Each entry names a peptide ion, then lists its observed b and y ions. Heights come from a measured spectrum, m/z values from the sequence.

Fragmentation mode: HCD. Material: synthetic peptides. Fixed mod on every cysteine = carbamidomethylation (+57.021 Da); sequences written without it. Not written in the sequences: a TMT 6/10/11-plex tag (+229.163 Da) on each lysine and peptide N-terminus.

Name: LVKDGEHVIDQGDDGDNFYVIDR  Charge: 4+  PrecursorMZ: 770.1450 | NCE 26
1385.597 : 20 = y12
1213.548 : 20 = y10
1098.521 : 20 = y9
926.473 : 20 = y7
859.427 : 40 = b19(3+)
812.430 : 40 = y6
805.073 : 100 = b18(3+)
782.959 : 40 = b10(2+)
756.050 : 80 = b17(3+)
725.445 : 40 = b9(2+)
718.036 : 40 = b16(3+)
679.693 : 20 = b15(3+)
668.903 : 40 = b8(2+)
665.362 : 80 = y5
660.686 : 80 = b14(3+)
622.344 : 80 = b13(3+)
619.369 : 40 = b7(2+)
584.002 : 40 = b12(3+)
564.994 : 60 = b11(3+)
522.308 : 80 = b10(3+)
502.298 : 60 = y4
483.966 : 40 = b9(3+)
446.271 : 60 = b8(3+)
413.248 : 40 = b7(3+)
403.230 : 40 = y3
290.146 : 20 = y2

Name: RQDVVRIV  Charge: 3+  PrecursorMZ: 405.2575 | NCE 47
828.494 : 2 = y7
827.494 : 1 = b5
728.425 : 3 = b4
700.435 : 2 = y6
629.357 : 7 = b3
585.408 : 6 = y5
486.340 : 16 = y4
387.271 : 16 = y3
386.271 : 13 = b1
364.716 : 9 = b4(2+)
350.721 : 1 = y6(2+)
315.182 : 100 = b3(2+)
257.669 : 3 = b2(2+)
243.674 : 11 = y4(2+)
231.170 : 4 = y2
194.139 : 2 = y3(2+)
193.639 : 8 = b1(2+)
118.086 : 3 = y1

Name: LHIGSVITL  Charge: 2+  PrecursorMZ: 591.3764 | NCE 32
949.603 : 22 = b7
836.519 : 38 = b6
737.451 : 16 = b5
650.419 : 5 = b4
593.397 : 12 = b3
525.829 : 21 = b8(2+)
480.313 : 20 = b2
475.305 : 36 = b7(2+)
418.763 : 100 = b6(2+)
369.229 : 78 = b5(2+)
346.234 : 3 = y3
343.254 : 4 = b1
325.713 : 16 = b4(2+)
233.150 : 38 = y2
132.102 : 4 = y1

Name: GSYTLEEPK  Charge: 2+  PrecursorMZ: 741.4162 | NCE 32
1195.641 : 5 = y8
1108.609 : 4 = y7
1106.557 : 2 = b8
1009.504 : 52 = b7
945.545 : 10 = y6
880.461 : 29 = b6
844.498 : 10 = y5
751.419 : 18 = b5
731.414 : 18 = y4
638.335 : 17 = b4
602.371 : 19 = y3
537.287 : 13 = b3
473.328 : 100 = y2
376.276 : 6 = y1
374.224 : 10 = b2
287.192 : 7 = b1

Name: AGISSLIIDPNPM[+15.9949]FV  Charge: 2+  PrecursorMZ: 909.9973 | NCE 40
1310.752 : 4 = b11
1099.656 : 46 = b9
984.629 : 18 = b8
871.545 : 75 = b7
758.461 : 100 = b6
645.377 : 70 = b5
558.345 : 26 = b4
509.243 : 30 = y4
471.313 : 33 = b3
412.190 : 9 = y3
358.229 : 26 = b2
301.207 : 14 = b1
265.155 : 8 = y2